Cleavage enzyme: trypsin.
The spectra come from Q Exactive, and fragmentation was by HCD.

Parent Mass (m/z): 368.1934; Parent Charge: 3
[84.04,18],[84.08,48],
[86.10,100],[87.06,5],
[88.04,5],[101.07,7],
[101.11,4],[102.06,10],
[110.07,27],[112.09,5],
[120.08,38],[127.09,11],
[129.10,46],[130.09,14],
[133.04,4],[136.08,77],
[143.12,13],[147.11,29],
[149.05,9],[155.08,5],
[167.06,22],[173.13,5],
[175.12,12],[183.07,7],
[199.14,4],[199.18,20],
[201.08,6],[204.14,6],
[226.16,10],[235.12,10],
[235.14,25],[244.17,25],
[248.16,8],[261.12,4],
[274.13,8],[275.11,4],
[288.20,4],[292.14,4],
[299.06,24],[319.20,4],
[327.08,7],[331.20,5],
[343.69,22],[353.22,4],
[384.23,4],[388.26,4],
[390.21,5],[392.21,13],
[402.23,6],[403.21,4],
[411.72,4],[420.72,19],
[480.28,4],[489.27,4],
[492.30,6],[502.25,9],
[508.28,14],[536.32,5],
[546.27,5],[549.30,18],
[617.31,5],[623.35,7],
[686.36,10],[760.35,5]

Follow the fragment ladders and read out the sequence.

A neutral mass of 1101.558 Da follows from the precursor at m/z 368.1934 with charge 3+.

y series, reading in from the C-terminus, initial value water plus a proton (19.018):
y1 147.11: +128.09 = K
y2 244.17: +97.06 = P
y3 331.20: +87.03 = S
y4 402.23: +71.03 = A
y5 549.30: +147.07 = F
y6 686.36: +137.06 = H
Difference between MH+ and the last y ion: 416.21 = an unread stretch

These singly charged ions give only part of the sequence: [gap 416.21]HFASPK.

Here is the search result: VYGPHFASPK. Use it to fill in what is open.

416.21 = VYGP (calculated 416.206)
Peptide mass: 1101.561 Da (calculated).

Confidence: 99%
Fragment matches:
84.08 → immonium K-NH3
101.11 → immonium K
110.07 → immonium H
120.08 → immonium F
129.10 → y1-H2O
130.09 → y1-NH3
136.08 → immonium Y
147.11 → y1
226.16 → y2-H2O
235.14 → a2
244.17 → y2
292.14 → int GPH
331.20 → y3
343.69 → y6(2+)
384.23 → y4-H2O
392.21 → y7(2+)
402.23 → y4
411.72 → y8-H2O(2+)
420.72 → y8(2+)
502.25 → y9(2+)
549.30 → y5
686.36 → y6